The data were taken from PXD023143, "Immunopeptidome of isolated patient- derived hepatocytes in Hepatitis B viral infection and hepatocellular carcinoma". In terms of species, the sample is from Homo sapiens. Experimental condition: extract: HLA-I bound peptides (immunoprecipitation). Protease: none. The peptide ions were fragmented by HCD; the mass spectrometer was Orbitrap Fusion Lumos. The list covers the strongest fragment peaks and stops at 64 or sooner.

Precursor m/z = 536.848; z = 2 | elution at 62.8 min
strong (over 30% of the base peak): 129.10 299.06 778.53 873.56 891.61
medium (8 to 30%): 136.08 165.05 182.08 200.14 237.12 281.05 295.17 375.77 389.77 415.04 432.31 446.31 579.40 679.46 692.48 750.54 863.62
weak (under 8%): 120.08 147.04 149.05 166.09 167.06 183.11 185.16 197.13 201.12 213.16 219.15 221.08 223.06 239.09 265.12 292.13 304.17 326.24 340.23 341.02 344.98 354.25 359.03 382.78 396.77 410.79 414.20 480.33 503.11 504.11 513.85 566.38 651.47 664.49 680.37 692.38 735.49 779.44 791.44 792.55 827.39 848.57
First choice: AKPRLLVLY
Probability correct: 99%
Not ruled out: n/a
Mods: none | Explained intensity: 56% | Backbone bonds with an ion: 5 of 8 | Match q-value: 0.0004 | Organism: Homo sapiens | Residues whose order the peaks leave open: A1-K2, P3-L5
Peak annotations:
y1: 182.08
y2: 295.17
y7: 873.56
b2: 200.14
b5: 566.38
b6: 679.46
b6++: 340.23
b7: 778.53
b7++: 389.77
b8: 891.61
b8++: 446.31
b2-NH3: 183.11
a6: 651.47
a7: 750.54
a8: 863.62
LV-CO internal: 185.16
LV internal: 213.16
PRLL internal: 480.33
PRLLV internal: 579.40
PRLLVL internal: 692.48
imm Y: 136.08